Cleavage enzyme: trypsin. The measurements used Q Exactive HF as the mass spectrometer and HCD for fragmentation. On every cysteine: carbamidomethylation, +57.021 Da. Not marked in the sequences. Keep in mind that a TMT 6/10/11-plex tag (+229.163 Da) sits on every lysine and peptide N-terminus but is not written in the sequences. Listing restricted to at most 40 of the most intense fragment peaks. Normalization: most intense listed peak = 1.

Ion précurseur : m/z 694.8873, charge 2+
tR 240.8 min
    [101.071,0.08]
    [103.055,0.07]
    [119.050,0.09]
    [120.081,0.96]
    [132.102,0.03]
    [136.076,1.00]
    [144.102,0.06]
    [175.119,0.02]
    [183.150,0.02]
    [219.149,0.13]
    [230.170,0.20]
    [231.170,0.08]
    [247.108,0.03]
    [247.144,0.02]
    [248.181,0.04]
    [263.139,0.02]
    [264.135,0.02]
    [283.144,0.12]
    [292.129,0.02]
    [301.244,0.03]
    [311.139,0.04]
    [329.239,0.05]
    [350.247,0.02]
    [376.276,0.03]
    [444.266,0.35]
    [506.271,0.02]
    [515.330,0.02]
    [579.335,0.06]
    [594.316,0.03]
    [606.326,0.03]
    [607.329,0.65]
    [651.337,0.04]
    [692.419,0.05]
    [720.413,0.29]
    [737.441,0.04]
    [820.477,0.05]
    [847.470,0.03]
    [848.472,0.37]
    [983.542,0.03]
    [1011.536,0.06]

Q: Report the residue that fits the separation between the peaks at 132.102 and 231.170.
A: Taking the difference yields 99.068, in agreement with valine (V), residue mass 99.068.

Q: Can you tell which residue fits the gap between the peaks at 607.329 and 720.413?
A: The residue mass of leucine or isoleucine (L/I) is 113.084, which matches the gap of 113.084.

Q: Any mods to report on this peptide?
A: No, none.

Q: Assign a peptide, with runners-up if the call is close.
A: VDYIQYFVL
Probability: 99%

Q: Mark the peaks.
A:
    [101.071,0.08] imm. Q
    [103.055,0.07] ?
    [119.050,0.09] ?
    [120.081,0.96] imm. F
    [132.102,0.03] y1+
    [136.076,1.00] imm. Y
    [144.102,0.06] ?
    [175.119,0.02] ?
    [183.150,0.02] ?
    [219.149,0.13] internal-FV-CO
    [230.170,0.20] cleaved tag
    [231.170,0.08] y2+
    [247.108,0.03] ?
    [247.144,0.02] internal-FV
    [248.181,0.04] ?
    [263.139,0.02] ?
    [264.135,0.02] internal-QY-CO
    [283.144,0.12] internal-YF-CO
    [292.129,0.02] internal-QY
    [301.244,0.03] a1+
    [311.139,0.04] internal-YF
    [329.239,0.05] b1+
    [350.247,0.02] ?
    [376.276,0.03] ?
    [444.266,0.35] b2+
    [506.271,0.02] ?
    [515.330,0.02] ?
    [579.335,0.06] a3+
    [594.316,0.03] ?
    [606.326,0.03] ?
    [607.329,0.65] b3+
    [651.337,0.04] ?
    [692.419,0.05] a4+
    [720.413,0.29] b4+
    [737.441,0.04] ?
    [820.477,0.05] a5+
    [847.470,0.03] ?
    [848.472,0.37] b5+
    [983.542,0.03] a6+
    [1011.536,0.06] b6+

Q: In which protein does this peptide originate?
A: RNA helicase (EMIHUDRAFT_413872, R1C896), residues 164 to 172.